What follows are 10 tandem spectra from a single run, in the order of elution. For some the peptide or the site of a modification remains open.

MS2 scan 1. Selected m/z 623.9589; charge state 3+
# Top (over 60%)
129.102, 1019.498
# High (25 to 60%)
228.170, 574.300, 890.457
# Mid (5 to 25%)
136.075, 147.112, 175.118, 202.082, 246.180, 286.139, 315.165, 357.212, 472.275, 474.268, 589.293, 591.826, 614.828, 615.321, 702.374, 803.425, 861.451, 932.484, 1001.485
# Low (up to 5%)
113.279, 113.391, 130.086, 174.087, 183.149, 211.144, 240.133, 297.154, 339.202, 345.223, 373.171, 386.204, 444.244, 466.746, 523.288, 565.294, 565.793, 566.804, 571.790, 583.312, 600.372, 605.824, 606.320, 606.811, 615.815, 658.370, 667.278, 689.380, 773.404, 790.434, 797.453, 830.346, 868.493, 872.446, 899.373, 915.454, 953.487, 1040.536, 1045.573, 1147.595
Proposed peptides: no reliable match
Measured neutral mass: 1868.855 Da
A peptide near this m/z would explain some peaks: VKESTIDEAVR (2+, m/z 623.83): y1 175.118, b2 228.170, y3 345.223, b3 357.212, b4 444.244, y4 474.268, y5 589.293, y6 702.374, b7 773.404, y7 803.425, y8 890.457, y9 1019.498, y10 1147.595

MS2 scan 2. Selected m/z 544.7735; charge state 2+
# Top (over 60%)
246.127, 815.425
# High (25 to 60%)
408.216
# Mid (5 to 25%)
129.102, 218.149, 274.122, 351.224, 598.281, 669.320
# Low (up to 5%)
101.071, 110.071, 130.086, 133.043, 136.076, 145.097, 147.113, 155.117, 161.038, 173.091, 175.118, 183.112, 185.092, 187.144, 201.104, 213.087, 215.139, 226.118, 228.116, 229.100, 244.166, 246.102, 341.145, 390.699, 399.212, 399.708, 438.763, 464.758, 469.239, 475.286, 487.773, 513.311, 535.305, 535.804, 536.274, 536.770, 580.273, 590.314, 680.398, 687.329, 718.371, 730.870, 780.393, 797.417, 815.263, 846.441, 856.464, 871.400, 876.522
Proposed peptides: not identified
Measured neutral mass: 1087.532 Da

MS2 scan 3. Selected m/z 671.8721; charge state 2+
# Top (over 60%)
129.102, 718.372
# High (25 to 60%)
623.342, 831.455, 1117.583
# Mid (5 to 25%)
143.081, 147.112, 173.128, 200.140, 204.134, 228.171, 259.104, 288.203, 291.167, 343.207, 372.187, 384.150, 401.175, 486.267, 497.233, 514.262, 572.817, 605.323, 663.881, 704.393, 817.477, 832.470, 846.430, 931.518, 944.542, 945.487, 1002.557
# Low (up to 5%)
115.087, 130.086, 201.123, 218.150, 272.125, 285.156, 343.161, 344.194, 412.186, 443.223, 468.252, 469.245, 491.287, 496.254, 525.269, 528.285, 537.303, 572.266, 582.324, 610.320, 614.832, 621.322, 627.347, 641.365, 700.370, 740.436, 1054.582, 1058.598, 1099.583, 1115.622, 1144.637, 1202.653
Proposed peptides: none found
Measured neutral mass: 1341.730 Da
A peptide near this m/z would explain some peaks: AASGNIIPSSTGAAK (2+, m/z 672.85): b2 143.081, y1 147.112, y2 218.150, b5 401.175, b6 514.262, y7 621.322, b7 627.347, y8 718.372, y9 831.455, y10 944.542

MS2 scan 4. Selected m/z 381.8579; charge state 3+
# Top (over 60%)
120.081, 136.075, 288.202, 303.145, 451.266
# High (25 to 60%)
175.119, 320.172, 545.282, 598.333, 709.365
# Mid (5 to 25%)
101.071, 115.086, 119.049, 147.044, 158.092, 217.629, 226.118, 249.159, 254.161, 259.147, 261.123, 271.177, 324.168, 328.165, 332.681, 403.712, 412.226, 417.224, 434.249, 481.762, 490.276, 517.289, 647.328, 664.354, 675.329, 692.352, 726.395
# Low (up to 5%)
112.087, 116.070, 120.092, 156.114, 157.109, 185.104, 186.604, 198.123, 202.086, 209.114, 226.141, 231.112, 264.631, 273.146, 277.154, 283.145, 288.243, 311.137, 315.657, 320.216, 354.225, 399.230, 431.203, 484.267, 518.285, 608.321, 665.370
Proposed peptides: not identified
Measured neutral mass: 1142.552 Da
A peptide near this m/z would explain some peaks: YRPQFYLR (3+, m/z 381.54): y1 175.119, y2 288.202, b2 320.172, b3 417.224, y3 451.266, b4 545.282, y4 598.333, b5 692.352, y5 726.395

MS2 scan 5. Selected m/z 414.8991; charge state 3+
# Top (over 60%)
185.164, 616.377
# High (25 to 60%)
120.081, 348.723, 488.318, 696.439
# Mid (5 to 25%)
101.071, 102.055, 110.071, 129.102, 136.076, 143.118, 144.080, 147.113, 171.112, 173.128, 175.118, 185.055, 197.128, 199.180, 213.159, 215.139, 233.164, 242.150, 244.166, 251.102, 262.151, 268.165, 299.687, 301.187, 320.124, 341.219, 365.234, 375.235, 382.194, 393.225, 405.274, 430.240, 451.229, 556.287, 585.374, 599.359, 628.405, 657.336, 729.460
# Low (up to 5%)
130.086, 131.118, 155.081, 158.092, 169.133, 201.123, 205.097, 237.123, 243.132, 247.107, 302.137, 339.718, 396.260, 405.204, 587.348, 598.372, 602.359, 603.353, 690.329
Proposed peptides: not identified
Measured neutral mass: 1241.675 Da

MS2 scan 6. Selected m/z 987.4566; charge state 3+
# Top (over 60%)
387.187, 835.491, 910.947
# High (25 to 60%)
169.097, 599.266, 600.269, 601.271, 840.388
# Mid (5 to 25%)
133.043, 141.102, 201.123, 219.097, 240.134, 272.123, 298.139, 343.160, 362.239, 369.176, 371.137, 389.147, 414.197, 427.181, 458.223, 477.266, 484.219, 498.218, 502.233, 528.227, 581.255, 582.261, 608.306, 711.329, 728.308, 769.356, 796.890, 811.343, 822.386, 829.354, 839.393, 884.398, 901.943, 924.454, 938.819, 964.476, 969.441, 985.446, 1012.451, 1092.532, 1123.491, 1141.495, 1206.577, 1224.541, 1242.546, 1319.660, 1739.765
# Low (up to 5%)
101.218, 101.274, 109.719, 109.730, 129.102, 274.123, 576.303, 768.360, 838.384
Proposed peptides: no confident match
Measured neutral mass: 2959.348 Da

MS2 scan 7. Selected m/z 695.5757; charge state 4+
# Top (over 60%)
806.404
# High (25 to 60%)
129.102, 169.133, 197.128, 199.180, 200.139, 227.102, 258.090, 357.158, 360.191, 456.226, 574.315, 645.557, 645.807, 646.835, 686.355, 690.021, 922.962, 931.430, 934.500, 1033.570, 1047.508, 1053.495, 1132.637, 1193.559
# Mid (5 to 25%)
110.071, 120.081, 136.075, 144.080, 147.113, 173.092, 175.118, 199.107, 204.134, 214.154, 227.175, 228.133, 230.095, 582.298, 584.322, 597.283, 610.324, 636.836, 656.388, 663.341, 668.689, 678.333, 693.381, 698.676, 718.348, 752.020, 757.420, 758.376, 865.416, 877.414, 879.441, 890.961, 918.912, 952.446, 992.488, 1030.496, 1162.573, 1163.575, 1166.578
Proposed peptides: unknown
Measured neutral mass: 2778.274 Da

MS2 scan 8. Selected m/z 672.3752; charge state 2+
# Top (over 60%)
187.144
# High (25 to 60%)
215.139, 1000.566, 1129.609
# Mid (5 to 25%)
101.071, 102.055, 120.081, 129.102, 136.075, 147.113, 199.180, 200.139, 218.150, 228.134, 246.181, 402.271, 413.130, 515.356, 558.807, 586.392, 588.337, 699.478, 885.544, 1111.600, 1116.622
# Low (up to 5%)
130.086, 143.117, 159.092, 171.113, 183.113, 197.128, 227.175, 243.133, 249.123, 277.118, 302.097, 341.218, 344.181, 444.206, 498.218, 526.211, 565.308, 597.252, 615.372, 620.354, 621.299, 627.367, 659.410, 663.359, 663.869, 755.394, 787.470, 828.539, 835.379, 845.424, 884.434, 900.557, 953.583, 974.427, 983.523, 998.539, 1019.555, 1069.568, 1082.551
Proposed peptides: no peptide assigned
Measured neutral mass: 1342.736 Da

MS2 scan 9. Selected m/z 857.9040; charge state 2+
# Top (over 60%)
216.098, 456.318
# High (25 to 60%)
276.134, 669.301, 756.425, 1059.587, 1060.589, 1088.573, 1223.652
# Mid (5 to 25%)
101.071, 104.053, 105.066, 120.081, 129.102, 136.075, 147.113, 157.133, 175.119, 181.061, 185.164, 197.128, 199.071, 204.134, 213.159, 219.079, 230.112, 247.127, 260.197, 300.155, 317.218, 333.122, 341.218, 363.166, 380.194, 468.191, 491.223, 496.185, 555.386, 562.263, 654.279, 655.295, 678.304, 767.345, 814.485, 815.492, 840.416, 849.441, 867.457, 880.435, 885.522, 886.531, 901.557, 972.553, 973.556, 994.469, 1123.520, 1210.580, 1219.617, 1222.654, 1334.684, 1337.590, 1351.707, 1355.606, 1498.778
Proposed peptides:
1) SMNYMGFQPGEGVLGK	95%
Matched intensity: 23%
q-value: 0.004
Species: Bacteroides intestinalis
Measured neutral mass: 1713.793 Da
Peak labels:
* 101.071 = imm(Q)
* 104.053 = imm(M)
* 120.081 = imm(F)
* 129.102 = y1-H2O
* 136.075 = imm(Y)
* 147.113 = y1
* 204.134 = y2
* 219.079 = b2
* 317.218 = y3
* 333.122 = b3
* 468.191 = a4
* 496.185 = b4
* 756.425 = y8
* 867.457 = y9-NH3
* 1088.573 = y11
* 1219.617 = y12
Probable co-eluting peptide: SQFQYSSAMQVPVLK (2+, m/z 856.94): b2 216.098, y2 260.197, b3 363.166, y4 456.318, b4 491.223, y5 555.386, y7 814.485, y8 885.522, y9 972.553, y10 1059.587, y11 1222.654

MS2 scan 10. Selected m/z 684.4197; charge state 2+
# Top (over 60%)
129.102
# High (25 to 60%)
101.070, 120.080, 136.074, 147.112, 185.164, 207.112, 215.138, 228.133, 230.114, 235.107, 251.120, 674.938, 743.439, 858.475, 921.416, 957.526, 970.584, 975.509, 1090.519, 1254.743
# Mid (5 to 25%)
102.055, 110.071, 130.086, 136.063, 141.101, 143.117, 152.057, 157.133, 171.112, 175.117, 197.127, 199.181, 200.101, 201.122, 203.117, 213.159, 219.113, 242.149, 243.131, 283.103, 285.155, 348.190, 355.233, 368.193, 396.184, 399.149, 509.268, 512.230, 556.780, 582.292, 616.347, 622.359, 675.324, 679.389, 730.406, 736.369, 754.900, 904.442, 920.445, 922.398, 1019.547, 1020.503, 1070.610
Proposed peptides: no peptide assigned
Measured neutral mass: 1366.825 Da

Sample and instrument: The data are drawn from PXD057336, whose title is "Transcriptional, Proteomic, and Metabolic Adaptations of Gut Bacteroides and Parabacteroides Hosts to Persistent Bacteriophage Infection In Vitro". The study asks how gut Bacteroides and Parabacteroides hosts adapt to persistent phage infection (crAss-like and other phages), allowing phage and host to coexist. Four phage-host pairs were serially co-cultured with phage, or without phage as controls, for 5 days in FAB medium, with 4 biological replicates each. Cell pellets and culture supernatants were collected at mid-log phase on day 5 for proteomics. The digest was prepared with trypsin. The fragmentation method was HCD, and the measurements were made on Orbitrap Exploris 480.